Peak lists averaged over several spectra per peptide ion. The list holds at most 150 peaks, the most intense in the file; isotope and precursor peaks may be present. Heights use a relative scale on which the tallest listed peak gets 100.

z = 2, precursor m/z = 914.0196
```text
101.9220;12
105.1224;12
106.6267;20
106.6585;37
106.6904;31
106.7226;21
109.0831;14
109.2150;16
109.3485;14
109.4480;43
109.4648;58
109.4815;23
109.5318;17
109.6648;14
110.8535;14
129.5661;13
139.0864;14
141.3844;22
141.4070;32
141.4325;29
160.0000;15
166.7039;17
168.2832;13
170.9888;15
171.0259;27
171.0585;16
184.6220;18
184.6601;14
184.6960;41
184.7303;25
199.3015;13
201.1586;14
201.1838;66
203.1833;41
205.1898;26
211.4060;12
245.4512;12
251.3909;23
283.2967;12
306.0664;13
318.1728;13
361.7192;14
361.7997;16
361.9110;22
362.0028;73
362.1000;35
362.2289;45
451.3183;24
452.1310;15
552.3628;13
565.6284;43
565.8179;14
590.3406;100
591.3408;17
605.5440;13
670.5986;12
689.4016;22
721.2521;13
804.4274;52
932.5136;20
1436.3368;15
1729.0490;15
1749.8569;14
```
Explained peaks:
362.2289	b(1)
451.3183	y(1)
552.3628	y(2)
590.3406	b(3)
591.3408	b(3)+i
689.4016	b(4)
804.4274	b(5)
932.5136	b(6)
Candidates:
* [+304.2054]-GLDVDQETLTK[+304.2054] (confidence 99%)
Modified residues: an iTRAQ 8-plex tag on the N-terminus and an iTRAQ 8-plex tag on K11
Molecular formula: C65[13C]14H135N19[15N]2O27
Theoretical neutral mass: 1826.0247 Da
Bonds covered: 7 of 10

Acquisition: This sample is of Arabidopsis thaliana origin. Ion dissociation was performed by HCD.